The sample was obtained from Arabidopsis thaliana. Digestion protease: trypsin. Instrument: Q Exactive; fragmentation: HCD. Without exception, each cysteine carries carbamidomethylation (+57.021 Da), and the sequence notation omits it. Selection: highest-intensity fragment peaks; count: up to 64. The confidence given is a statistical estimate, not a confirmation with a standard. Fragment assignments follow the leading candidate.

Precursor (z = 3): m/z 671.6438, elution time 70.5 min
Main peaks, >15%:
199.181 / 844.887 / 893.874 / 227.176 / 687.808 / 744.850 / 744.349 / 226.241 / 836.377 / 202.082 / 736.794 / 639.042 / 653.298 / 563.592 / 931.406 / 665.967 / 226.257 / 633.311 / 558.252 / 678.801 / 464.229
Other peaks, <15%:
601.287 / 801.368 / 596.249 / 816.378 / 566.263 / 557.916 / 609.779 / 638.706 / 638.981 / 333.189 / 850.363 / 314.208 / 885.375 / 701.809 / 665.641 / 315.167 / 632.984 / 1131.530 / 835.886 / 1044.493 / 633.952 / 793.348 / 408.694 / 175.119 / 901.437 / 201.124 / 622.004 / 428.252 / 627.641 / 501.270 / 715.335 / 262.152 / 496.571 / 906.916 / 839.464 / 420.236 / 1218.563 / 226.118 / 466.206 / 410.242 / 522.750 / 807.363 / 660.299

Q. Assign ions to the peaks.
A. 175.119 y1 +R; 262.152 y2 +S; 333.189 y3 +A; 464.229 y4 +M; 601.287 y5 +H; 715.335 y6 +N; 816.378 y7 +T; 408.694 y7^2+; 931.406 y8 +D; 466.206 y8^2+; 1044.493 y9 +L; 522.750 y9^2+; 1131.530 y10 +S; 566.263 y10^2+; 1218.563 y11 +S; 609.779 y11^2+; 653.298 y12^2+ +S; 736.794 y13^2+ +S[+79.9663]; 793.348 y14^2+ +L; 850.363 y15^2+ +N; 893.874 y16^2+ +S; 633.952 y17^3+ +L; 227.176 b2 +LL; 314.208 b3 +S; 428.252 b4 +N; 687.808 y13-H3PO4^2+; 744.349 y14-H3PO4^2+; 801.368 y15-H3PO4^2+; 844.887 y16-H3PO4^2+; 885.375 y16-NH3^2+; 901.437 y17-H3PO4^2+; 410.242 b4-H2O; 199.181 a2; 638.981 prec-H3PO4^3+; 665.641 prec-H2O^3+; 665.967 prec-NH3^3+; 201.124 int. LS; 202.082 int. SN; 315.167 int. LSN; 744.850 y14-H3PO4^2+ isotope

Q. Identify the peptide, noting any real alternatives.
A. LLSNLS[+79.9663]SSSLDTNHMASR, probability 0.95